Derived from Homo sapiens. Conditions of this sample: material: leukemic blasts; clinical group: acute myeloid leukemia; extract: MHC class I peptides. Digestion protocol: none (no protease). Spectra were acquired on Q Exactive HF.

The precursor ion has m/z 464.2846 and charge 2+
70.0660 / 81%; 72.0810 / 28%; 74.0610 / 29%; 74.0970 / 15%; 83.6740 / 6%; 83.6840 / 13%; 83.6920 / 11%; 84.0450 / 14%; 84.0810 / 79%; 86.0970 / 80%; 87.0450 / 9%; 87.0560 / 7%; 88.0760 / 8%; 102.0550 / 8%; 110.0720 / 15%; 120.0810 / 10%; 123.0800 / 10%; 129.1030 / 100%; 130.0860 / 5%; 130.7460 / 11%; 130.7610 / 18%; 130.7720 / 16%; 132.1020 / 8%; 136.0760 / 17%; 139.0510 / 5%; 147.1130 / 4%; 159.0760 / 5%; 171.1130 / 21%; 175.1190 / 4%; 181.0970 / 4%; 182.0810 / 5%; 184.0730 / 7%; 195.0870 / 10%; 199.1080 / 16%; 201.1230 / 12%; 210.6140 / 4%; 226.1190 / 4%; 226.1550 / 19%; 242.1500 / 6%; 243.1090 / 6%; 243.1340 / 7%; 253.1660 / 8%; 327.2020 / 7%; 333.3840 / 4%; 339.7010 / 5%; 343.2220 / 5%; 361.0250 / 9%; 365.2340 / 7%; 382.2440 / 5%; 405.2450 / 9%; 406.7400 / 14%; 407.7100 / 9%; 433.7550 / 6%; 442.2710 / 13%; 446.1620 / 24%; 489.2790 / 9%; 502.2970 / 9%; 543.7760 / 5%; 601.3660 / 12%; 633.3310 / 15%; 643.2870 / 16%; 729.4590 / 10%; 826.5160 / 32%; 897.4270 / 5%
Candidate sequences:
1. TPKVKNQL - very high, 99%
Error: -0.3 ppm
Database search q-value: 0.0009
Source protein: Glutathione S-transferase kappa 1 (GSTK1, Q9Y2Q3)
Residues: 161-168
Measured neutral mass: 926.555 Da
Order taken from the database: K5-Q7
Annotation:
  70.07 imm(P)
  72.08 imm(V)
  74.06 a1
  84.05 imm(Q-NH3)
  84.08 imm(K-NH3)
  86.10 imm(L/I)
  87.06 imm(N)
  132.10 y1
  171.11 a2
  181.10 b2-H2O
  199.11 b2
  242.15 y2-H2O
  243.13 y2-NH3
  327.20 b3
  365.23 y6^2
  405.25 y7-NH3^2
  502.30 y4
  601.37 y5
  729.46 y6
  826.52 y7